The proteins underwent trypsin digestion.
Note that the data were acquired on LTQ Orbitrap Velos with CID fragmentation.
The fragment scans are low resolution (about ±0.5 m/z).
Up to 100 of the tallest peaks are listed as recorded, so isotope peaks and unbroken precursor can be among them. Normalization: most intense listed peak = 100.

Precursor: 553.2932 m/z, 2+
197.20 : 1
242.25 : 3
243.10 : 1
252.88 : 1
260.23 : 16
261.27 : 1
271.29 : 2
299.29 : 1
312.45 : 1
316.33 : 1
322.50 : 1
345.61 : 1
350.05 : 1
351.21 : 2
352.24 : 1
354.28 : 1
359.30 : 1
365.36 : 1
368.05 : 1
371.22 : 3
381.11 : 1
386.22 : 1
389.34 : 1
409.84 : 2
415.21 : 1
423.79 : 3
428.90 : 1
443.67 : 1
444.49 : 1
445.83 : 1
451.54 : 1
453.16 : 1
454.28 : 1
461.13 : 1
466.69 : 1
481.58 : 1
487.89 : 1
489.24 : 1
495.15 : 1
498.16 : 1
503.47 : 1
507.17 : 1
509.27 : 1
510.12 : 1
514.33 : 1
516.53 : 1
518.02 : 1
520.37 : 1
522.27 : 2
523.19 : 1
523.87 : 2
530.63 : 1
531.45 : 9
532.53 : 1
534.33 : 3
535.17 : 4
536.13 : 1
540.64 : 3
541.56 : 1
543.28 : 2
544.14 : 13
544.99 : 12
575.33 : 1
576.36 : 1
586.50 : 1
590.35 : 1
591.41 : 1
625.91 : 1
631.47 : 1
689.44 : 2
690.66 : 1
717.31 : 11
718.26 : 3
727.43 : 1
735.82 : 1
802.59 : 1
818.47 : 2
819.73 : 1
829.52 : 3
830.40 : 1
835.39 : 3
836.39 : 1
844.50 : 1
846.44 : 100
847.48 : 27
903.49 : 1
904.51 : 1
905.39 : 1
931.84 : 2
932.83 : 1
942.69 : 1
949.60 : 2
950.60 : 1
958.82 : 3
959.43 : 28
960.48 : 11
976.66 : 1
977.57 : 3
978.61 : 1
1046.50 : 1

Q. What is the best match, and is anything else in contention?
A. RNPYWEIK (prob. 99%)

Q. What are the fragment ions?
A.
y2 260.23
y6 835.39
y7 949.60
b4 531.45
b5 717.31
b6 846.44
b6²⁺ 423.79
b7 959.43
y2-H2O 242.25
y3-H2O 371.22
b6-NH3 829.52
a5 689.44
precursor-H2O²⁺ 544.14
b4 M+1 532.53
b5 M+1 718.26
b6-NH3 M+1 830.40
y6 M+1 836.39
b6 M+1 847.48
y7 M+1 950.60
b7 M+1 960.48

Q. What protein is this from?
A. Peptidase A1 domain-containing protein (BN1723_016169, A0A0G4N9U1), residues 345 to 352 (shared; other genes: 3).

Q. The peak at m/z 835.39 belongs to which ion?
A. Ion: y6. m/z: 835.39. Corresponds to the last 6 residues (PYWEIK), charge 1+.